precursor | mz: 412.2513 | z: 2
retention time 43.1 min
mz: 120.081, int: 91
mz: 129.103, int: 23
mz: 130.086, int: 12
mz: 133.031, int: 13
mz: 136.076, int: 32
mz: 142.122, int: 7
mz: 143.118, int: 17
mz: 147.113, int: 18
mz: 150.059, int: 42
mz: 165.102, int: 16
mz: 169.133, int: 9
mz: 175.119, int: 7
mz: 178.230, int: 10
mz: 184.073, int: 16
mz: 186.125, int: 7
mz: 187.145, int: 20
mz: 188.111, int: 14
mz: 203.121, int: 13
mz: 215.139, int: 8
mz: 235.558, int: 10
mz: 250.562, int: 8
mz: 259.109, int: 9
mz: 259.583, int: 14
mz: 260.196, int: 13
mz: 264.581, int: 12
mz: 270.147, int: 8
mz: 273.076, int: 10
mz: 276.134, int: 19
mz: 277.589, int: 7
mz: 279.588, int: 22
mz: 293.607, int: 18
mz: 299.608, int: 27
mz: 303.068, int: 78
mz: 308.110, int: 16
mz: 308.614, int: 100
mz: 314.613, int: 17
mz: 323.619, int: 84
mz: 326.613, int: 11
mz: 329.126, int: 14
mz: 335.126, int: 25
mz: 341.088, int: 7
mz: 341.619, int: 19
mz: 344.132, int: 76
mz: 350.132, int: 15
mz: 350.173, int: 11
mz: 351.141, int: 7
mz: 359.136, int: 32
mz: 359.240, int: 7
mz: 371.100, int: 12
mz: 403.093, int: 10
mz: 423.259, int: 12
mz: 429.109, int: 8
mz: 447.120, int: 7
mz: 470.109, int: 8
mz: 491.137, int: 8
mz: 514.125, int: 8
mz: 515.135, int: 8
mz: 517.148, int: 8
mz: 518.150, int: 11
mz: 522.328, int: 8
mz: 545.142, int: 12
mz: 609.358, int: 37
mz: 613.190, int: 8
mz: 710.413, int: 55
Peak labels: y1 = 147.11, y2 = 260.20, y3 = 423.26, y4 = 522.33, y5 = 609.36, y6 = 710.41, b2 = 215.14, y1-H2O = 129.10, y1-NH3 = 130.09, a2 = 187.15, imm Y = 136.08
Proposed sequence: ITSVYLK, probability 99%
PTMs: none; Elemental formula: C39H66N8O11; Calculated monoisotopic mass: 822.4851 Da; Precursor error: +3.6 ppm; Share of listed intensity explained: 18%; Cleavages seen: 6 of 6; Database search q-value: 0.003; Termini: one end was not made by the enzyme; Order not shown by the fragments: none

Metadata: The proteins underwent trypsin digestion. Fragmentation: HCD; instrument: Orbitrap Fusion Lumos.